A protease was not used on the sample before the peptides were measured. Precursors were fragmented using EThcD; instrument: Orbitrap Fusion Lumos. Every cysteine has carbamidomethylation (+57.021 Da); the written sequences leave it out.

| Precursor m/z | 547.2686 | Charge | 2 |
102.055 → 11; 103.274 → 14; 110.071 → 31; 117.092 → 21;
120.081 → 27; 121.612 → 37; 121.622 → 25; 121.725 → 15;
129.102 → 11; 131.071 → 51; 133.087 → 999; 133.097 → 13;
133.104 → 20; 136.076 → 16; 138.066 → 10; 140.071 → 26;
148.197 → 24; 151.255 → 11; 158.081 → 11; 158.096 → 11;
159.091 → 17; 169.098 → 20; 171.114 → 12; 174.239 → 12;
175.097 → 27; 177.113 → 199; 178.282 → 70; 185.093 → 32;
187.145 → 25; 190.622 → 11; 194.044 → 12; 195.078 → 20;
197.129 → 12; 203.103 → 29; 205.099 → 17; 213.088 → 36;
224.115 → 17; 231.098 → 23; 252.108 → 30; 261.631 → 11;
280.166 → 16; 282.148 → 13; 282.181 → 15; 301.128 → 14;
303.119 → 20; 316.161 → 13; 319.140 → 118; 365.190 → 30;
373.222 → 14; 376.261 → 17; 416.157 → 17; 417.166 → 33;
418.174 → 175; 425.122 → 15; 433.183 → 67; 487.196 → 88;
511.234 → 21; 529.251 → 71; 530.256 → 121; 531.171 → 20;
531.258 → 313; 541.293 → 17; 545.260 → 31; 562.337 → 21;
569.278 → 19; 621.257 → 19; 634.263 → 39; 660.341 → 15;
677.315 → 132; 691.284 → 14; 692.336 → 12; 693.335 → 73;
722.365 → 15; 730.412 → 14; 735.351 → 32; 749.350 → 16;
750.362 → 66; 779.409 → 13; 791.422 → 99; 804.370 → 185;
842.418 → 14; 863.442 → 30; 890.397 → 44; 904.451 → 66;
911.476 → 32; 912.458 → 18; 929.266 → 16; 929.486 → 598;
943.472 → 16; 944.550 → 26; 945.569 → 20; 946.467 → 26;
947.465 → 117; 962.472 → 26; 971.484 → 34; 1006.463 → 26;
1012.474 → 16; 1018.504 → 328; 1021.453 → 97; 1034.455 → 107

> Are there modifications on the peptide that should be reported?
Nope.

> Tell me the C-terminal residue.
Tyrosine (Y).

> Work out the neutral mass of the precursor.
That works out to 1092.523 Da: (m/z − 1.00728) × 2.

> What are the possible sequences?
ETLGFLNHY
Reliability: 99%

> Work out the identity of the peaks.
a1 at 102.055, immonium H at 110.071, immonium F at 120.081, immonium Y at 136.076, a2 at 203.103, b2-H2O at 213.088, b2 at 231.098, y2-H2O at 301.128, z2 at 303.119, y2 at 319.140, y3-NH3 at 416.157, z3 at 417.166, z3+H at 418.174, y3 at 433.183, z4+H at 531.258, z5 at 677.315, y5 at 693.335, z6+H at 735.351, y6 at 750.362, c7-H at 791.422, y7 at 863.442, b8 at 912.458, c8 at 929.486, y8-NH3 at 947.465

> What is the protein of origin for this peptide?
Heterogeneous nuclear ribonucleoprotein L (HNRNPL, P14866), residues 557 to 565.